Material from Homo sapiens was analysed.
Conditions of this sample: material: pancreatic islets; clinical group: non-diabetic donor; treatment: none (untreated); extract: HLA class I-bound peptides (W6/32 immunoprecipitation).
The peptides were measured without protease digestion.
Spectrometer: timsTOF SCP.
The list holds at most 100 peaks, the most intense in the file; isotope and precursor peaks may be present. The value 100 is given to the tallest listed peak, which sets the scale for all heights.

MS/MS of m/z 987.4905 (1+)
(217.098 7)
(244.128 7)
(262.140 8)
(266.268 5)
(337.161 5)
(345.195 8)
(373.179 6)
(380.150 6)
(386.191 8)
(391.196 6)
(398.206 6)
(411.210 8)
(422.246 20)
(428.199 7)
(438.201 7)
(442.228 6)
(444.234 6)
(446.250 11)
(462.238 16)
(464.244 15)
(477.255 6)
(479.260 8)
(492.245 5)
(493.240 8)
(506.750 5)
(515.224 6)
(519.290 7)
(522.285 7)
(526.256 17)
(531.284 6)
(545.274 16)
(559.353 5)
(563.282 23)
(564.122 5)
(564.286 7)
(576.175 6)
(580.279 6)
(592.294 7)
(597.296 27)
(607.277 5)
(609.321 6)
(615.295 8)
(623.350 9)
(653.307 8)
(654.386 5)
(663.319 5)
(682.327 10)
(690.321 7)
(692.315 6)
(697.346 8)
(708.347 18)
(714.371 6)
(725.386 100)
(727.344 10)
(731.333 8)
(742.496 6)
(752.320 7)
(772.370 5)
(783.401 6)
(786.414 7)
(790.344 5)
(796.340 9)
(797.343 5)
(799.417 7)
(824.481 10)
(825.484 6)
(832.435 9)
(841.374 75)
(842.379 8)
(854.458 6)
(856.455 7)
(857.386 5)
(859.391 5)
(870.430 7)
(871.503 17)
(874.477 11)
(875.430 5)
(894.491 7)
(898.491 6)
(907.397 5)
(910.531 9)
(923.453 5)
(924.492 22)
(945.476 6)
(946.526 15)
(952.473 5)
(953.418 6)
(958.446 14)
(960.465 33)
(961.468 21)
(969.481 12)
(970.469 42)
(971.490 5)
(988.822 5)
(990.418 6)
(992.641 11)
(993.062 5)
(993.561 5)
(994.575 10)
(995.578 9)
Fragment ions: y6 at 725.386, b7 at 841.374, precursor-NH3 at 970.469, y5 at 597.296, b5 at 563.282, b6-H2O at 708.347, y4 at 526.256, b4 at 462.238, b5-H2O at 545.274, precursor-H2O at 969.481, y2 at 262.140, b7 iso1 at 842.379, b5 iso1 at 564.286, y2-H2O at 244.128, int(TYD) at 380.150, b3 at 391.196, b4-H2O at 444.234
Candidate sequences:
* FDKATYDK, probability 99%
Calculated mass: 986.4709 Da | Error: +12.5 ppm | From protein: Small ribosomal subunit protein eS25 (RPS25, P62851) | Protein positions: 50-57 | Taxon: Homo sapiens | Measured neutral mass: 986.483 Da | Order not shown by the fragments: F1-D2